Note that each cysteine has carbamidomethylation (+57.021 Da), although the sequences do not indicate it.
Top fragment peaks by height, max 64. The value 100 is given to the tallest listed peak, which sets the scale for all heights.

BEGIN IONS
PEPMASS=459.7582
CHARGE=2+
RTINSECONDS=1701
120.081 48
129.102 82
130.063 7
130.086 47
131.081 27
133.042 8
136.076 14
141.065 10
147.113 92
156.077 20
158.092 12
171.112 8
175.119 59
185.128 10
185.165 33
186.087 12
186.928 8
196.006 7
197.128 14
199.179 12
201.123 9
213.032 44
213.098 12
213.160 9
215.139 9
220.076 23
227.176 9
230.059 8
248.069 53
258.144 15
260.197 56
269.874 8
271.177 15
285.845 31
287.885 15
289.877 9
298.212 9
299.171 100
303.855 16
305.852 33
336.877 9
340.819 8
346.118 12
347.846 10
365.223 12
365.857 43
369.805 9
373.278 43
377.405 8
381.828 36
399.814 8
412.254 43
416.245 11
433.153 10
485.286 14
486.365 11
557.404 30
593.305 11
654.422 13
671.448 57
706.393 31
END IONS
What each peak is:
147.113: y1 +K
260.197: y2 +L
373.278: y3 +L
486.365: y4 +L
557.404: y5 +A
671.448: y6 +N
416.245: y7^2 +C
248.069: b2 +SC
433.153: b4 +NA
129.102: y1-18
130.086: y1-17
654.422: y6-17
230.059: b2-18
220.076: a2
298.212: ALL internal
299.171: NAL internal
346.118: CNA internal
412.254: NALL internal
133.042: C(cam) immonium
Peptide call: SCNALLLK
Confidence: 0.99
Mods: only the fixed ones | Chemical formula: C39H71N11O12S | Precursor error: +1.5 ppm | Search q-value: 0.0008

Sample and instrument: The sample derives from Arabidopsis thaliana. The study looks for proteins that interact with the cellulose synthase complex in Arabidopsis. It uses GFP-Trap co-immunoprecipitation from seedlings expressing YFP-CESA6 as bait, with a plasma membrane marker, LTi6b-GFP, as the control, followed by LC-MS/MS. Experimental condition: material: seedlings; genotype: expressing LTi6b-GFP; treatment: control bait LTi6b-GFP; time: 10 days old; extract: GFP-Trap immunoprecipitation, on-bead trypsin digest. Proteins were proteolysed with trypsin. For these measurements the instrument was Q Exactive and fragmentation was done by HCD.